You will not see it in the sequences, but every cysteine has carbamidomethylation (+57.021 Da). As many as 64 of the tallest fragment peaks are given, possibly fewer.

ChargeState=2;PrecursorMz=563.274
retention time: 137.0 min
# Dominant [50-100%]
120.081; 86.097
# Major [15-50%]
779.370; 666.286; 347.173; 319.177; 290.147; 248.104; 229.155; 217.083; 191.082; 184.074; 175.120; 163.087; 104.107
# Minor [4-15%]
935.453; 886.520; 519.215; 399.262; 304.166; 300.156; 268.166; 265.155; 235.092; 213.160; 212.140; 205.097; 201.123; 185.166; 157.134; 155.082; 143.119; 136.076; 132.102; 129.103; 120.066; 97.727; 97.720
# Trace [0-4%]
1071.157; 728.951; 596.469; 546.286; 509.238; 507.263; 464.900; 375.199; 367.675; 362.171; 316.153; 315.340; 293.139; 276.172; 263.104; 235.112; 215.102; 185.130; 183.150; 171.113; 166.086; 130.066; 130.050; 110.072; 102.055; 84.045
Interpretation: (carb)-FGVLFNDDR
Probability: 0.90
Explained intensity: 60%; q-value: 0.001; Species: Nematostella vectensis
Assigned peaks: y1 175.120, y2 290.147, y4 519.215, y5 666.286, y6 779.370, y8 935.453, b1 191.082, b2 248.104, b3 347.173, a1 163.087, a3 319.177, int VL-28 185.166, int VL 213.160, imm L/I 86.097, imm F 120.081

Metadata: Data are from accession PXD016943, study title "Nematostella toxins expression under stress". The sample was sourced from Nematostella vectensis. Sample conditions: material: whole polyps (3 females pooled); strain: North Carolina population; treatment: control (20 °C, normal conditions). Cleavage enzyme: trypsin. Which instrument and fragmentation? Q Exactive and HCD.